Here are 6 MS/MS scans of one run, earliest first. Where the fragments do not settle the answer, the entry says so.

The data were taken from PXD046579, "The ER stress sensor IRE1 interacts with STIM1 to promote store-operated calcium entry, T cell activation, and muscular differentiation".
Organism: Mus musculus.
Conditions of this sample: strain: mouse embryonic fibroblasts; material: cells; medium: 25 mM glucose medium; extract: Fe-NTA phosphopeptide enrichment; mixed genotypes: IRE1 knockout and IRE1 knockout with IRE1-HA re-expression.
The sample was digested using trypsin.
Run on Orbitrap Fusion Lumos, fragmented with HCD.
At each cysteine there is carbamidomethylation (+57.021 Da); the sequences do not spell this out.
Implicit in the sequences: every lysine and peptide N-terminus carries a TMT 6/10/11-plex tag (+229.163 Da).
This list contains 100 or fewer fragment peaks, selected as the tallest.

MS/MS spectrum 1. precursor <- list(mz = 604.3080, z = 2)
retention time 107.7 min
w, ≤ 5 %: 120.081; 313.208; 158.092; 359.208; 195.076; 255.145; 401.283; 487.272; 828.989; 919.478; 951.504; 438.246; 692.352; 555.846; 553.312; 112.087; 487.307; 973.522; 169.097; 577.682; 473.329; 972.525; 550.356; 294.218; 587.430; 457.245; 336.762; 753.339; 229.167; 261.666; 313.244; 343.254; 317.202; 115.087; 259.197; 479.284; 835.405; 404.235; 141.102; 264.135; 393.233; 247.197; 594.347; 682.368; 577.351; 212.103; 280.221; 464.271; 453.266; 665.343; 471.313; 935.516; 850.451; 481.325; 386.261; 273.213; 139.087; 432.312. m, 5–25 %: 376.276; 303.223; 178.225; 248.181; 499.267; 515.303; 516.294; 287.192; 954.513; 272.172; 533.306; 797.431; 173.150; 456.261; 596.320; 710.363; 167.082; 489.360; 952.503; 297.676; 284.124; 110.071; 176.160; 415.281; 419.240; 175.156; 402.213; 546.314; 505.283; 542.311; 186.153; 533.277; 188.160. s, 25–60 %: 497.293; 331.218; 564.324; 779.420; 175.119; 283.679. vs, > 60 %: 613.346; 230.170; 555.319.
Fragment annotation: 175.119 [y1 +R], 419.240 [y3 +PF], 516.294 [y4 +P], 613.346 [y5 +P], 331.218 [b1 +T], 158.092 [y1-NH3], 402.213 [y3-NH3], 499.267 [y4-NH3], 596.320 [y5-NH3], 682.368 [y6-H3PO4], 779.420 [y7-H3PO4], 497.293 [b3-H3PO4], 594.347 [b4-H3PO4], 935.516 [b7-H3PO4], 303.223 [a1], 555.319 [precursor-H3PO4 2+], 112.087 [immonium R-NH3], 120.081 [immonium F], 230.170 [tag ion]
Assignment: TPS(ph)PPPFR
How sure: 95%
Chemical formula: C50[13C]4H84N12[15N]O16P; Explained intensity: 51%; Bond coverage: 5 of 7

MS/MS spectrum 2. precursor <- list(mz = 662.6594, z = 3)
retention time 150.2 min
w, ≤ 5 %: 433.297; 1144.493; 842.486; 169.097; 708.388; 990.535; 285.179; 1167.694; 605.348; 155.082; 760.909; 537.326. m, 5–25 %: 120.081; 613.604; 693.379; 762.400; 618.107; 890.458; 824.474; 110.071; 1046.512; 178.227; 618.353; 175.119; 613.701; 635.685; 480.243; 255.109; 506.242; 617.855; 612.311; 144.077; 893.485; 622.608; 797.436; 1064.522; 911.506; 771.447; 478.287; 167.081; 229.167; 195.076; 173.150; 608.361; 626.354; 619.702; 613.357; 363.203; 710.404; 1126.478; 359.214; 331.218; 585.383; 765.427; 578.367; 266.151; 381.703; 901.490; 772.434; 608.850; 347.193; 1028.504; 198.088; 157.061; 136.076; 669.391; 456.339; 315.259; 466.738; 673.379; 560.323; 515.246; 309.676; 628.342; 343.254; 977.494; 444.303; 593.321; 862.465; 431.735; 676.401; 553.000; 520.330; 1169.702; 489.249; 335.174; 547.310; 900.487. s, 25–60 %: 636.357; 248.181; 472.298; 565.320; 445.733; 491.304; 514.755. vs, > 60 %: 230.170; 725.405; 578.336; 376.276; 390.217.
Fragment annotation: 376.276 [y1 +K], 491.304 [y2 +D], 578.336 [y3 +S], 725.405 [y4 +F], 363.203 [y4 2+], 824.474 [y5 +V], 911.506 [y6 +S], 331.218 [b1 +T], 478.287 [b2 +F], 565.320 [b3 +S], 636.357 [b4 +A], 693.379 [b5 +G], 560.323 [y3-H2O], 547.310 [b3-H2O], 762.400 [b6-H3PO4], 890.458 [b7-H3PO4], 977.494 [b8-H3PO4], 1064.522 [b9-H3PO4], 1144.493 [b9-H2O], 537.326 [a3], 608.361 [a4], 120.081 [immonium F], 230.170 [tag ion]
Assignment: TFSAGS(ph)QSSVFSDK
How sure: 99%
Chemical formula: C78[13C]8H135N18[15N]2O31P; Explained intensity: 43%; Bond coverage: 11 of 13

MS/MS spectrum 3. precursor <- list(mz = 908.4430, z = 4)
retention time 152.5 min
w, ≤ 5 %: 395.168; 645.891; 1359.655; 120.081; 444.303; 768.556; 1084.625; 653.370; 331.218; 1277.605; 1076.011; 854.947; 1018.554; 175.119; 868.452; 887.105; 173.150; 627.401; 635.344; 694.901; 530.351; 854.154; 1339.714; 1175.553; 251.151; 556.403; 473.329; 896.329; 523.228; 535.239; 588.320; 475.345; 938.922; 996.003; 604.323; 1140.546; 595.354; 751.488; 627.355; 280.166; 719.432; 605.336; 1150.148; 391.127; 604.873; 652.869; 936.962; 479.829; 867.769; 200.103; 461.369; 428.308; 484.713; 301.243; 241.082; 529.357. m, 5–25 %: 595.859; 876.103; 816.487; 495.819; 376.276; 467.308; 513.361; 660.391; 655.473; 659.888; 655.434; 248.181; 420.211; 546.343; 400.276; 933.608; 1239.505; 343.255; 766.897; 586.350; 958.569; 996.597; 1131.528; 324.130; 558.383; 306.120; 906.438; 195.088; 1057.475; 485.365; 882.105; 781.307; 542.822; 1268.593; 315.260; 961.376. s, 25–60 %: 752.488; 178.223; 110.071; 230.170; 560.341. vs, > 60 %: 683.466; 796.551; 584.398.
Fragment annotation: 376.276 [y1 +K], 475.345 [y2 +V], 719.432 [y4 +PM(ox)], 816.487 [y5 +P], 343.255 [b1 +L], 400.276 [b2 +G], 513.361 [b3 +L], 584.398 [b4 +A], 683.466 [b5 +V], 796.551 [b6 +I], 933.608 [b7 +H], 467.308 [b7 2+], 495.819 [b8 2+ +G], 560.341 [b9 2+ +E], 595.859 [b10 2+ +A], 659.888 [b11 2+ +Q], 854.947 [b14 2+ +CTE], 558.383 [y3-CH4SO], 655.434 [y4-CH4SO], 752.488 [y5-CH4SO], 1140.546 [b19-H2O 2+], 315.260 [a1], 485.365 [a3], 556.403 [a4], 655.473 [a5], 768.556 [a6], 195.088 [internal HG], 200.103 [internal AQ], 251.151 [internal IH], 306.120 [internal HGE-H2O], 324.130 [internal HGE], 391.127 [internal CTE], 395.168 [internal HGEA], 110.071 [immonium H], 230.170 [tag ion], 660.391 [b11 2+ iso1]
Assignment: LGLAVIHGEAQCTELDMDDGRHS(ph)PPM(ox)VK
How sure: 55%
Alternative assignments: LGLAVIHGEAQCT(ph)ELDMDDGRHSPPM(ox)VK, 40%
Localization is not certain.

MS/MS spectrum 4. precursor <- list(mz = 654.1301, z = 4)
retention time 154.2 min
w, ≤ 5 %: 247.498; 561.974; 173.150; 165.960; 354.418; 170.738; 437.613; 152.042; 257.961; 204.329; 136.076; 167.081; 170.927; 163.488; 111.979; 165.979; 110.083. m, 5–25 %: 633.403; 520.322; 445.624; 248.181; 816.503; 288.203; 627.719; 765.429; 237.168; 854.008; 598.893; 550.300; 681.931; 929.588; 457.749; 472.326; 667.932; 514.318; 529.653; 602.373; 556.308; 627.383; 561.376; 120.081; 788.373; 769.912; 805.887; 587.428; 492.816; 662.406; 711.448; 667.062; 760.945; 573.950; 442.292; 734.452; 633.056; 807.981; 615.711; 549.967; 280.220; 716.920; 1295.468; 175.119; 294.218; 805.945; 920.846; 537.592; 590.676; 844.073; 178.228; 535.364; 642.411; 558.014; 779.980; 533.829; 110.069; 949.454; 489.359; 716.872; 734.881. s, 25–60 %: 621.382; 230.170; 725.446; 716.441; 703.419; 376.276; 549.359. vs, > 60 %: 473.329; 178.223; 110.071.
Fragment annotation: 376.276 [y1 +K], 473.329 [y2 +P], 237.168 [y2 2+], 602.373 [y3 +E], 703.419 [y4 +T], 816.503 [y5 +L], 929.588 [y6 +L], 533.829 [y7 2+ +H], 587.428 [b1 +K], 294.218 [b1 2+], 442.292 [b4 2+ +PAQ], 492.816 [b5 2+ +T], 549.359 [b6 2+ +L], 598.893 [b7 2+ +V], 633.403 [b8-H3PO4 2+], 681.931 [b9-H3PO4 2+], 725.446 [b10-H3PO4 2+], 765.429 [b10-H2O 2+], 110.071 [immonium H], 230.170 [tag ion]
Assignment: KPAQTLVS(ph)PSHLLTEPK
How sure: 98%
Chemical formula: C107[13C]12H201N25[15N]3O34P; Explained intensity: 42%; Bond coverage: 12 of 16

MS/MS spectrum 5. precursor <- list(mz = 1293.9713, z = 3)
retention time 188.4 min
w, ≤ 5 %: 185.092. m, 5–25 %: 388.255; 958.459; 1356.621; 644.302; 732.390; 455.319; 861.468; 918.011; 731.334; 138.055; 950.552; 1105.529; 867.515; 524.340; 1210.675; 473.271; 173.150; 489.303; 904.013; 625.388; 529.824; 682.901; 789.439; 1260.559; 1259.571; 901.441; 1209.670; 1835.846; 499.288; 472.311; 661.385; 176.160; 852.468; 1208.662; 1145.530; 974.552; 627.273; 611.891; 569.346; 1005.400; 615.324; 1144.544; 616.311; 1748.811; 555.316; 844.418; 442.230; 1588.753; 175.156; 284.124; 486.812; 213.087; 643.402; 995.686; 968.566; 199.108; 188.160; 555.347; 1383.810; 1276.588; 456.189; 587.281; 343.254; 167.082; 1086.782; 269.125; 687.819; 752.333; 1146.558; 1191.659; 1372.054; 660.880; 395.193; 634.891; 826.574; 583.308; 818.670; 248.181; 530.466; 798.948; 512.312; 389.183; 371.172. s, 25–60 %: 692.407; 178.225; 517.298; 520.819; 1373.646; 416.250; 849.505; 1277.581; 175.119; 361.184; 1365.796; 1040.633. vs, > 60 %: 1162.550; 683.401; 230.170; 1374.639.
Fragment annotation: 175.119 [y1 +R], 361.184 [y3 +GE], 587.281 [y5 +PE], 644.302 [y6 +G], 731.334 [y7 +S], 844.418 [y8 +L], 901.441 [y9 +G], 958.459 [y10 +G], 1105.529 [y11 +F], 1162.550 [y12 +G], 1276.588 [y13 +N], 1373.646 [y14 +P], 416.250 [b1 +W], 517.298 [b2 +T], 732.390 [b8 2+], 627.273 [y6-NH3], 1144.544 [y12-H2O], 1145.530 [y12-NH3], 1259.571 [y13-NH3], 1356.621 [y14-NH3], 499.288 [b2-H2O], 1040.633 [b5-H3PO4], 520.819 [b5-H3PO4 2+], 569.346 [b6-H3PO4 2+], 1365.796 [b8-H3PO4], 683.401 [b8-H3PO4 2+], 789.439 [b10-H3PO4 2+], 861.468 [b12-H3PO4 2+], 918.011 [b13-H3PO4 2+], 974.552 [b14-H3PO4 2+], 388.255 [a1], 489.303 [a2], 185.092 [internal DP-CO], 199.108 [internal TP], 213.087 [internal DP], 269.125 [internal PNG], 284.124 [internal GPE], 455.319 [internal PK], 583.308 [internal PDSGLL], 230.170 [tag ion]
Assignment: WTPKS(ph)PLDPDSGLLSCTLPNGFGGLSGPEGER
How sure: 99%
Chemical formula: C162[13C]8H266N41[15N]2O56PS; Explained intensity: 57%; Bond coverage: 15 of 31

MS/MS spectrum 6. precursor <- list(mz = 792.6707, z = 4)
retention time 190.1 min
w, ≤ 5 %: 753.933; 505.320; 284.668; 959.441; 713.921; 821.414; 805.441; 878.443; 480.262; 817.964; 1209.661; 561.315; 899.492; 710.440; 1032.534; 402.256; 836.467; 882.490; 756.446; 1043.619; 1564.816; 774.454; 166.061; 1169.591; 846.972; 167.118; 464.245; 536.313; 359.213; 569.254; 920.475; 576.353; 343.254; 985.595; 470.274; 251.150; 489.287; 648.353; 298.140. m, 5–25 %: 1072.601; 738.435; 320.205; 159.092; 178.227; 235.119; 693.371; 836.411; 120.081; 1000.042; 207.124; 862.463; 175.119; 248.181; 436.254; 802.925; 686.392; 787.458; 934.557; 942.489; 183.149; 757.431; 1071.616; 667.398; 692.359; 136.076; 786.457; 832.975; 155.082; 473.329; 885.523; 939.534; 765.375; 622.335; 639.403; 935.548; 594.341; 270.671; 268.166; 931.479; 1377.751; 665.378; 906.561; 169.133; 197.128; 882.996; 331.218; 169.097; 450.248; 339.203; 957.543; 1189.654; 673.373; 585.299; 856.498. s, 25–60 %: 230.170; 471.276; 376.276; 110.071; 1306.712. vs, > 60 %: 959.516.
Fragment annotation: 175.119 [y1 +R], 561.315 [y4 +CLL], 692.359 [y5 +M], 805.441 [y6 +L], 862.463 [y7 +G], 959.516 [y8 +P], 480.262 [y8 2+], 1072.601 [y9 +L], 1209.661 [y10 +H], 1306.712 [y11 +P], 1377.751 [y12 +A], 1000.042 [y17 2+], 331.218 [b1 +T], 402.256 [b2 +A], 569.254 [b3 +S(ph)], 765.375 [b5 +PV], 836.411 [b6 +A], 1032.534 [b8 +PV], 1169.591 [b9 +H], 585.299 [b9 2+], 802.925 [b13 2+], 931.479 [b15 2+ +WA], 942.489 [y8-NH3], 471.276 [b3-H3PO4], 667.398 [b5-H3PO4], 738.435 [b6-H3PO4], 934.557 [b8-H3PO4], 1071.616 [b9-H3PO4], 536.313 [b9-H3PO4 2+], 753.933 [b13-H3PO4 2+], 846.972 [b14-H3PO4 2+], 882.490 [b15-H3PO4 2+], 155.082 [internal PG], 169.097 [internal AP], 169.133 [internal PV-CO], 197.128 [internal PV], 207.124 [internal HP-CO], 235.119 [internal HP], 251.150 [internal HL], 268.166 [internal PVA], 339.203 [internal PIQ], 436.254 [internal PPIQ], 622.335 [internal PPIQW], 693.371 [internal PPIQWA], 110.071 [immonium H], 159.092 [immonium W], 230.170 [tag ion], 882.996 [b15-H3PO4 2+ iso1]
Assignment: TAS(ph)PVAPVHPPIQWAPHLPGLMCLLR
How sure: 99%
Chemical formula: C140[13C]4H229N37[15N]O36PS2; Explained intensity: 62%; Bond coverage: 18 of 25